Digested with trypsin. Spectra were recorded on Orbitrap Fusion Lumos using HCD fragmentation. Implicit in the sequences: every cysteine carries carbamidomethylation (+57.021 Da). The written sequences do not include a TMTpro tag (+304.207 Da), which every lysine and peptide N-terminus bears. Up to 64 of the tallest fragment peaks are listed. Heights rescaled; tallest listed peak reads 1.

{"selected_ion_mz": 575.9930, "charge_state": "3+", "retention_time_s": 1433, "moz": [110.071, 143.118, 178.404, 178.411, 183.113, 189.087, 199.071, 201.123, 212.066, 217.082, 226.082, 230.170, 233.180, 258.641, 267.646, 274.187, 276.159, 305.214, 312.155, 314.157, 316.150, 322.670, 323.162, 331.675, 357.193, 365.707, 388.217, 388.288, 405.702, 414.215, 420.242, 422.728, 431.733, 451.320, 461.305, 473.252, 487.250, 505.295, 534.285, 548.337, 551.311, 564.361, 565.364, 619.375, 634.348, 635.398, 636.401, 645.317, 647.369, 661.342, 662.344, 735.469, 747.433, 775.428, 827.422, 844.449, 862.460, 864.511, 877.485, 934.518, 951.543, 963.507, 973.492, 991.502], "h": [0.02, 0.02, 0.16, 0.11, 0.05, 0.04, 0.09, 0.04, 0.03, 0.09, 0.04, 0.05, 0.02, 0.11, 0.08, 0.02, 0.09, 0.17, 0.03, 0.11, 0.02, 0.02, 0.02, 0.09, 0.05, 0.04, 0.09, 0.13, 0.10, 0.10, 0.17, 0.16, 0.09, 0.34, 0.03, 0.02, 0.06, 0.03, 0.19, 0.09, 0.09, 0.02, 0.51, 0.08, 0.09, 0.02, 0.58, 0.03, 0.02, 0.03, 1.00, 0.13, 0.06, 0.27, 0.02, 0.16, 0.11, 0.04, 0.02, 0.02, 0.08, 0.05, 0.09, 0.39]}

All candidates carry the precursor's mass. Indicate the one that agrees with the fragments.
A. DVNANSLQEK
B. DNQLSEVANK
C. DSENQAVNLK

Answer: B

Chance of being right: 99%
Annotated peaks:
451.320 y(1) +K
565.364 y(2) +N
636.401 y(3) +A
735.469 y(4) +V
864.511 y(5) +E
951.543 y(6) +S
420.242 b(1) +D
534.285 b(2) +N
662.344 b(3) +Q
775.428 b(4) +L
862.460 b(5) +S
991.502 b(6) +E
548.337 y(2)-NH3
619.375 y(3)-NH3
934.518 y(6)-NH3
645.317 b(3)-NH3
844.449 b(5)-H2O
973.492 b(6)-H2O
634.348 a(3)
747.433 a(4)
963.507 a(6)
183.113 internal LS-H2O
189.087 internal SE-CO
199.071 internal SE-H2O
201.123 internal LS
217.082 internal SE
316.150 internal SEV
305.214 whole tag